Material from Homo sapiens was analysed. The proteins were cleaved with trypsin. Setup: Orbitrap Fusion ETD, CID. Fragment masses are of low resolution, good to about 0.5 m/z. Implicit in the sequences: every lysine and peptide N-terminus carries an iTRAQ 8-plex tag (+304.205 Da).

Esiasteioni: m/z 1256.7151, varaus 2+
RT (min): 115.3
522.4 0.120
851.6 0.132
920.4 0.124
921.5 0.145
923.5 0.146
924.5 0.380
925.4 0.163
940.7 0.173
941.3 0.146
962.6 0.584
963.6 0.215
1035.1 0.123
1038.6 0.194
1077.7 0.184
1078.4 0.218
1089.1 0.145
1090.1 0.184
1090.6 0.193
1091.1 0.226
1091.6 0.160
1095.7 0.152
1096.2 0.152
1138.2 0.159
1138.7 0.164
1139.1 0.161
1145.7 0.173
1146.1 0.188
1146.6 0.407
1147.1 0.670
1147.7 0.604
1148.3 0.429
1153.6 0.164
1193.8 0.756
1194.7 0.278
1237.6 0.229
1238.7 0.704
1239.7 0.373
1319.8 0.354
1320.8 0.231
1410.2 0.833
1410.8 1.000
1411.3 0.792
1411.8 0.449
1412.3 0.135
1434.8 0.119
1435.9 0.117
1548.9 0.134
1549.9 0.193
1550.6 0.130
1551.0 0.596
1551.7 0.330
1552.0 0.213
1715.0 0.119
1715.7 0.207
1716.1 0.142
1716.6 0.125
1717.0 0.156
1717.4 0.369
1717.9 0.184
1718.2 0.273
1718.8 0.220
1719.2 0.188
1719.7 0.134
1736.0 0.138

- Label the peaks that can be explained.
  522.4 is y2 +AK | 962.6 is y6 | 1077.7 is y7 +D | 1319.8 is y9 +LE | 1434.8 is y10 +D | 1548.9 is y11 +N | 851.6 is b2 +NK | 1193.8 is b5 +LND | 1551.0 is b8 +LED | 963.6 is y6 13C | 1194.7 is b5 13C | 1320.8 is y9 13C

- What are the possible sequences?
  NKLNDLEDALQQAK - 0.99

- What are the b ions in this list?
  b2, b5 and b8.

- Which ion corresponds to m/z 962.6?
  mz=962.6; ion=y6; description=the last 6 residues (ALQQAK), charge 1+

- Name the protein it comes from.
  Keratin, type II cytoskeletal 1 (KRT1, P04264), residues 442 to 455.